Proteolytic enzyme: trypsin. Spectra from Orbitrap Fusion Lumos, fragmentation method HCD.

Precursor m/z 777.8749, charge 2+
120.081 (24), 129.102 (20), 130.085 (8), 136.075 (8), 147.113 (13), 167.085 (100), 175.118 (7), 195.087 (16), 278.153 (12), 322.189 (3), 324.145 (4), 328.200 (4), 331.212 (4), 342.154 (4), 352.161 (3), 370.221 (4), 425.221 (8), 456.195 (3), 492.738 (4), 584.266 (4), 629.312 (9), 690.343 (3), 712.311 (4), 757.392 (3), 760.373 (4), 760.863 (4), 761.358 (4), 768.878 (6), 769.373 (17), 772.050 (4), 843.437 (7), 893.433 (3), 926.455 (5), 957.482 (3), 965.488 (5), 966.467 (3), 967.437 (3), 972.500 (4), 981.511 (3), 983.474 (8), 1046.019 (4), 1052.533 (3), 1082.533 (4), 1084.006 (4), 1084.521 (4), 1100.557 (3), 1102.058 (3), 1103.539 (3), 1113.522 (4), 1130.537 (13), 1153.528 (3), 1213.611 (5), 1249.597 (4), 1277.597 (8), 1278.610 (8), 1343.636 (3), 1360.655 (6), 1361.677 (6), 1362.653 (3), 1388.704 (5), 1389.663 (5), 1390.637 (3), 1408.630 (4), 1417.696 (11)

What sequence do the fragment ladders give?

With a charge of 2+, the precursor at m/z 777.8749 amounts to 1553.735 Da as a neutral molecule.

Series: y; read from: C-terminus; start: water plus a proton (19.018):
y1 147.113: +128.095 = K
y2 278.153: +131.040 = M
y3 425.221: +147.068 = F
y5 629.312: +204.091 = a gap (could be F + G, in either order)
y7 843.437: +214.125 = a gap (could be L/I + T, in either order)
y ion 1213.611: +370.174 = an open gap
y ion 1417.696: +204.085 = a gap (could be F + G, in either order)
From the last y ion to the intact peptide (MH+): 137.05 = H

Stepping through the b ions from the N-terminus, beginning from a proton (1.007):
b2 195.087: +194.080 = a gap (could be G + H, in either order)
b3 342.154: +147.067 = F
b4 456.195: +114.041 = N
b5 584.266: +128.071 = Q
b6 712.311: +128.045 = Q
b8 926.455: +214.144 = a gap (could be L/I + T, in either order)
b9 983.474: +57.019 = G
b10 1130.537: +147.063 = F
b11 1277.597: +147.060 = F
b12 1408.630: +131.033 = M
Last b ion to whole peptide (MH+, less water): 128.10 = K

Given the precursor mass, the b ion at 195.087 and the y ion at 1417.696 break bonds that are 57.03 apart: G

Combined: HGFNQQ[214.144 Da]GFFMK. These steps give only the mass of each gap.

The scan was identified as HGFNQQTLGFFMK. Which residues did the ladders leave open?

TL accounts for the 214.144 gap (calc. 214.132).
Peptide mass: 1553.745 Da (calculated).

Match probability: 0.99
Ions assigned:
120.08,F immonium
129.10,y1-H2O
130.09,y1-NH3
147.11,y1
195.09,b2
278.15,y2
324.15,b3-H2O
342.15,b3
425.22,y3
456.20,b4
584.27,b5
629.31,y5
712.31,b6
768.88,precursor-H2O 2+
769.37,precursor-NH3 2+
843.44,y7
926.46,b8
983.47,b9
1082.53,y9-NH3
1113.52,b10-NH3
1130.54,b10
1213.61,y10
1277.60,b11
1278.61,b11 iso1
1343.64,y11-NH3
1360.66,y11
1390.64,b12-H2O
1408.63,b12
1417.70,y12